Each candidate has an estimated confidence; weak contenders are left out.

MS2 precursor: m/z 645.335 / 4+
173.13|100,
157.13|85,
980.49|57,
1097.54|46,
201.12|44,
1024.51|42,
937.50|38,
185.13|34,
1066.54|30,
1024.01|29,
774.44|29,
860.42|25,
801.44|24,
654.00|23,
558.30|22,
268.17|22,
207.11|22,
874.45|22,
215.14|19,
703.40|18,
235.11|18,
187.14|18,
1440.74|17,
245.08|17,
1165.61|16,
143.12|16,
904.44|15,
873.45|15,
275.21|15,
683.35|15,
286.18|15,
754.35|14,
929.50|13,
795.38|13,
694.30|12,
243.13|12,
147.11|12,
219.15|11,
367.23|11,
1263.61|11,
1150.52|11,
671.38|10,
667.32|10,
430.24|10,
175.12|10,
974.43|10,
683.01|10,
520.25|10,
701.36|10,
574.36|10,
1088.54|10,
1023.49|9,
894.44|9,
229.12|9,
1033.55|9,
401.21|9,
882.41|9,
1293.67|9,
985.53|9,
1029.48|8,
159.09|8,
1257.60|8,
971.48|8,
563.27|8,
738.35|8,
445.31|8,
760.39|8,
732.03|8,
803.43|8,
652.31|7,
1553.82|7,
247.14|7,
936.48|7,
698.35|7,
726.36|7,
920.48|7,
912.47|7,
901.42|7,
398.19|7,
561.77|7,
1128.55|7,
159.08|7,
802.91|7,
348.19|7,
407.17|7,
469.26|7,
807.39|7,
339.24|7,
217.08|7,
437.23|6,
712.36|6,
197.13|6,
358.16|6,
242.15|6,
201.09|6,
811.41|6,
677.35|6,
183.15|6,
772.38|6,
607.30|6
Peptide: AITVFSPDGHLFQVEYAQ[Deamidated]EAVKK
Assignment confidence: 99%
Mods: deamidation on Q18; Chemical formula: C119H180N28O36; Share of listed intensity explained: 66%; Bond coverage: 18 of 22
Ions assigned: y_1 +K = 147.11, y_2 +K = 275.21, y_4 +AV = 445.31, y_5 +E = 574.36, y_6 +Q[Deamidated] = 703.40, y_7 +A = 774.44, y_8 +Y = 937.50, y_8^2 = 469.26, y_9 +E = 1066.54, y_10 +V = 1165.61, y_11 +Q = 1293.67, y_12 +F = 1440.74, y_13 +L = 1553.82, y_15^2 +GH = 874.45, y_17^2 +PD = 980.49, y_17^3 = 654.00, y_18^2 +S = 1024.01, y_18^3 = 683.01, y_19^2 +F = 1097.54, y_19^3 = 732.03, b_2 +AI = 185.13, b_3 +T = 286.18, b_22^3 = 811.41, y_12-NH3^2 = 712.36, y_17-H2O^2 = 971.48, y_19-H2O^2 = 1088.54, b_3-H2O = 268.17, b_4-H2O = 367.23, b_13-H2O^2 = 698.35, b_16-NH3^2 = 894.44, a_2 = 157.13, internal-TV-CO = 173.13, internal-IT-CO = 187.14, internal-IT-H2O = 197.13, internal-AQ[Deamidated] = 201.09, internal-TV = 201.12, internal-FS-CO = 207.11, internal-IT = 215.14, internal-VF-CO = 219.15, internal-VE = 229.12, internal-FS = 235.11, internal-VF = 247.14, internal-TVF = 348.19, internal-PDGH = 407.17, internal-PDGHL = 520.25, internal-PDGHLF = 667.32, y_18^3 isotope = 683.35, y_18^2 isotope = 1024.51

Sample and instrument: Source species: Homo sapiens. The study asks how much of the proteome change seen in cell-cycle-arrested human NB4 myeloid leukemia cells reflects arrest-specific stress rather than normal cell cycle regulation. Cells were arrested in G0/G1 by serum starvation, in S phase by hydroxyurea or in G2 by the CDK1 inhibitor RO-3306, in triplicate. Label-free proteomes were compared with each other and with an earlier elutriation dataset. The sample: strain: NB4; material: cells; medium: RPMI-1640; method: label-free nanoLC-MS/MS, Q Exactive, Top10 HCD. Proteins were cut into peptides with trypsin. Spectra were acquired by HCD fragmentation.